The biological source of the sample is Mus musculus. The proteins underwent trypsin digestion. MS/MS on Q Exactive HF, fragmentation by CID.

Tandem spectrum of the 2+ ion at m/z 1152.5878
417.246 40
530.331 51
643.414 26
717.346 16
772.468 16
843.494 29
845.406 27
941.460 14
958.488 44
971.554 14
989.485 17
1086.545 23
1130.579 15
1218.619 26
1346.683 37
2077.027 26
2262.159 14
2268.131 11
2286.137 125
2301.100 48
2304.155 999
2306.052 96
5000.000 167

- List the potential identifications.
  QVVSSSEQLQSC[Carbamidomethyl]QAEIIELR
Match probability: 99%
Next best: -

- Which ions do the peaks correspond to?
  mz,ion
417.246,y3
530.331,y4
643.414,y5
717.346,b7
843.494,y7
845.406,b8
941.460,b9-NH3
958.488,b9
971.554,y8
989.485,y17++
1086.545,b10
1218.619,y10
1346.683,y11
2077.027,y18
2304.155,precursor